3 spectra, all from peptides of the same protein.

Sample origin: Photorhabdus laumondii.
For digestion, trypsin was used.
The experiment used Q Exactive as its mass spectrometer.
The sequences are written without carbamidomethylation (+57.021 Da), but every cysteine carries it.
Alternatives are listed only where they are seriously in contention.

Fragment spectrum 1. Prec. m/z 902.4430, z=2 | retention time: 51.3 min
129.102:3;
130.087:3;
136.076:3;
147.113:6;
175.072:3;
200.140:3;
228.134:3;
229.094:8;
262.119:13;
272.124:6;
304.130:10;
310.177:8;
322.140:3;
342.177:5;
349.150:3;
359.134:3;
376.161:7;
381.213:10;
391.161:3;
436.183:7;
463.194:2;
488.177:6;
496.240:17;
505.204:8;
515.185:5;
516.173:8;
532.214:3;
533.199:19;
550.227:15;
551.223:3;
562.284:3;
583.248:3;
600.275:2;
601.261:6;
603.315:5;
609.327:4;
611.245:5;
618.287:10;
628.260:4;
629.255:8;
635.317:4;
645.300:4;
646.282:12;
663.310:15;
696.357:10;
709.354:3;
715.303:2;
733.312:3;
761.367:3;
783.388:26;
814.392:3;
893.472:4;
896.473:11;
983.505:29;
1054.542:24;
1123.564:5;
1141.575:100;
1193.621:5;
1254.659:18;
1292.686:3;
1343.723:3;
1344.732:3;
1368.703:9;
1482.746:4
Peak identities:
ion	m/z
y1-H2O	129.10
y1-NH3	130.09
imm. Y	136.08
y1	147.11
b2	175.07
int(NI-CO)	200.14
int(NI)	228.13
int(NN)	229.09
int(FN)	262.12
b3-H2O	304.13
y2	310.18
b3	322.14
int(NNI)	342.18
int(SFN)	349.15
int(FNN)	376.16
y3	381.21
b4	436.18
int(SFNN)	463.19
y4	496.24
b5-H2O	532.21
b5-NH3	533.20
b5	550.23
b5 isotope	551.22
y11-H2O²⁺	562.28
y5	609.33
a6	635.32
b6-H2O	645.30
b6-NH3	646.28
b6	663.31
y6	696.36
b7-NH3	733.31
y7	783.39
y8	896.47
y9	983.51
y10	1054.54
y11-H2O	1123.56
y11	1141.58
y12	1254.66
y13	1368.70
y14	1482.75
Possible sequences: {"SSFNNISASISSIDAYK": "99%"}

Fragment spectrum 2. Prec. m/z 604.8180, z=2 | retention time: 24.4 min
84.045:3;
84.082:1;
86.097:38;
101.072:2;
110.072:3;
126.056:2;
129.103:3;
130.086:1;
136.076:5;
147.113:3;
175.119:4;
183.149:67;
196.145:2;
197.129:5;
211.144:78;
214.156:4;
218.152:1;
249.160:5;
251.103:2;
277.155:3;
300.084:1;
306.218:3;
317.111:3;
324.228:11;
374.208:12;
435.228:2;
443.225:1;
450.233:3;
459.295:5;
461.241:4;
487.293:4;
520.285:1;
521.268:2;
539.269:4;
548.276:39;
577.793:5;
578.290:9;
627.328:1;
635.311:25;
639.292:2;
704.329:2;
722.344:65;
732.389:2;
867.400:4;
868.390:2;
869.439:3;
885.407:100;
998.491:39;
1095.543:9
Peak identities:
ion	m/z
imm. L/I	86.10
imm. Y	136.08
y1	175.12
a2	183.15
b2	211.14
int(IY-CO)	249.16
int(YS)	251.10
int(IY)	277.16
b3-H2O	306.22
b3	324.23
int(PIY)	374.21
y4	450.23
a4	459.30
int(PIYS)	461.24
b4	487.29
y5	521.27
y11-H2O²⁺	539.27
y11²⁺	548.28
y6	578.29
y7	635.31
y8-H2O	704.33
y8	722.34
y9-H2O	867.40
y9-H2O isotope	868.39
y9	885.41
y10	998.49
y11	1095.54
Possible sequences: {"LPIYSGGATSSR": "99%"}

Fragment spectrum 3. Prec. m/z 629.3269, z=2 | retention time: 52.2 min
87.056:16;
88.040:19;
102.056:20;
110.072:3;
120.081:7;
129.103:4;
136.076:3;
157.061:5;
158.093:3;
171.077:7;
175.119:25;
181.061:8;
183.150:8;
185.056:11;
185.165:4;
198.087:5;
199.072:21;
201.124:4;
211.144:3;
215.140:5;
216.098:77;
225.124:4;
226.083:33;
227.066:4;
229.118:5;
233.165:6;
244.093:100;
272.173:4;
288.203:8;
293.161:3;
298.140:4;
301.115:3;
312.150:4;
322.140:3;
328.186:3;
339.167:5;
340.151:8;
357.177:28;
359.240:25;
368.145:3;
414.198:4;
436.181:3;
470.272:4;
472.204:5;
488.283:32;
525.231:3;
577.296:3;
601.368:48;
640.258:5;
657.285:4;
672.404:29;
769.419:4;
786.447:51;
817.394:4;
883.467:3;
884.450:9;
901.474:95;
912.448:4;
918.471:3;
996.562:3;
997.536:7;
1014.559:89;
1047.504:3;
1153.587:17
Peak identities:
ion	m/z
a1	87.06
imm. D	88.04
imm. E	102.06
y1-NH3	158.09
y1	175.12
int(LD-CO)	201.12
a2	216.10
b2-H2O	226.08
b2-NH3	227.07
int(LD)	229.12
b2	244.09
y2	288.20
int(DNA)	301.12
b3-H2O	339.17
b3-NH3	340.15
b3	357.18
y3	359.24
int(LDNA)	414.20
y4-H2O	470.27
b4	472.20
y4	488.28
y5	601.37
b6-NH3	640.26
b6	657.29
y6	672.40
y7-NH3	769.42
y7	786.45
y8-H2O	883.47
y8-NH3	884.45
y8	901.47
y9-NH3	997.54
y9	1014.56
Possible sequences: {"NELDNALEALR": "99%"}

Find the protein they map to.
Outer membrane protein TolC (tolC, A0A6L9JMY8).

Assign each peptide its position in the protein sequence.
NELDNALEALR (195-205), LPIYSGGATSSR (304-315), SSFNNISASISSIDAYK (343-359).

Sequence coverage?
9% of the sequence (40 out of 457 residues).